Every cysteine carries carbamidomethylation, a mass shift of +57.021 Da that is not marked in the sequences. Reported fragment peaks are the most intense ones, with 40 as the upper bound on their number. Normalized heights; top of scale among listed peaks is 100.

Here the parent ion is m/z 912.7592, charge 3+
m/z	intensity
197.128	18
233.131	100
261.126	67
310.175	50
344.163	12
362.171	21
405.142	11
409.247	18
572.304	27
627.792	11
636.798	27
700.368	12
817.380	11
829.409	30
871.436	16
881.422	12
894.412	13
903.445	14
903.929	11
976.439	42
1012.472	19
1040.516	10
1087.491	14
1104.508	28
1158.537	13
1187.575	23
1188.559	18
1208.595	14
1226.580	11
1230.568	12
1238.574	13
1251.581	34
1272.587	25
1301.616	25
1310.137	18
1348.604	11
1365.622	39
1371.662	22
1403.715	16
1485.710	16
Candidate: M[Oxidation]LTASTHLGTENVNFQM[Oxidation]EQYVYK
Confidence: 99%
Runners-up: none
Chemical formula: C119H182N30O40S2; Calculated monoisotopic mass: 2735.2571 Da; Error: -0.5 ppm; Backbone bonds with an ion: 14 of 22; Precursor neutral mass: 2735.256 Da; Order not shown by the fragments: M1-L2, A4-L8, G9-E11, Y22-K23
Explained peaks: y(2) +YK 310.175; y(3) +V 409.247; y(4) +Y 572.304; y(5) +Q 700.368; y(6) +E 829.409; y(7) +M[Oxidation] 976.439; y(8) +Q 1104.508; y(9) +F 1251.581; y(10) +N 1365.622; y(21)^2 1238.574; b(2) +M[Oxidation]L 261.126; b(3) +T 362.171; b(8) 871.436; b(11) +GTE 1158.537; b(12) +N 1272.587; b(12)^2 636.798; b(13) +V 1371.662; b(14) +N 1485.710; y(8)-17 1087.491; y(9)-64 1187.575; y(10)-64 1301.616; y(10)-17 1348.604; b(2)-64 197.128; b(3)-18 344.163; b(12)-64 1208.595; b(12)-18^2 627.792; a(2) 233.131; int(QM[Oxidation]E) 405.142

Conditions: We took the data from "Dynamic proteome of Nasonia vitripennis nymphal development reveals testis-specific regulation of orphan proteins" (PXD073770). Organism of origin: Nasonia vitripennis. The enzyme used for digestion was trypsin. The mass spectrometer was Q Exactive HF.